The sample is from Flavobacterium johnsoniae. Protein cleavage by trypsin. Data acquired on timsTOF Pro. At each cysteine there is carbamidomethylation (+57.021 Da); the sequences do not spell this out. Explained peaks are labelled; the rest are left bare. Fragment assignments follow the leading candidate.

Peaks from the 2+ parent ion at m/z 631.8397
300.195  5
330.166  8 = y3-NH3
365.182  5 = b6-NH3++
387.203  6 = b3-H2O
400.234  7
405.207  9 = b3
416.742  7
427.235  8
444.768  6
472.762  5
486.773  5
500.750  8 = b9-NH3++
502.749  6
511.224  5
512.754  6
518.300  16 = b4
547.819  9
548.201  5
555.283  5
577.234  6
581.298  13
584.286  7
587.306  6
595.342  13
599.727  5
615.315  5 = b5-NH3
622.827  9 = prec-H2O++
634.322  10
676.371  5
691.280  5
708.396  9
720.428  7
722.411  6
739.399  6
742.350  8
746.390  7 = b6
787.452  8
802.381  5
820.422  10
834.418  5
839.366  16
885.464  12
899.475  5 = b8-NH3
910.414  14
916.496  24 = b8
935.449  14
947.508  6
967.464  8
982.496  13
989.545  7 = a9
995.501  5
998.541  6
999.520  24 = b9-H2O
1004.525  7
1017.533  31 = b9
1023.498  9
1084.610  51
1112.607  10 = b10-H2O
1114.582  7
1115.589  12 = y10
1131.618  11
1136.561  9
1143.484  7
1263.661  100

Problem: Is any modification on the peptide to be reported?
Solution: Nope.

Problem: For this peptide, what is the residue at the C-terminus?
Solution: N = asparagine.

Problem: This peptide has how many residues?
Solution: Peptide length = 11 residues.

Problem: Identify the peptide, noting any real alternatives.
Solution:
1. FKEINNLGTIN | 0.99

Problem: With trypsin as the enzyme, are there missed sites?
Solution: The enzyme failed to cut after K2, giving a count of 1.

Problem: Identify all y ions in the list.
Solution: y10.

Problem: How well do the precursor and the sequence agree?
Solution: Since the calculated m/z is 631.8406, the error works out to -1.4 ppm.

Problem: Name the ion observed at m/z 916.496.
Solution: The m/z 916.496 peak is b8, meaning the first 8 residues (FKEINNLG), charge 1+.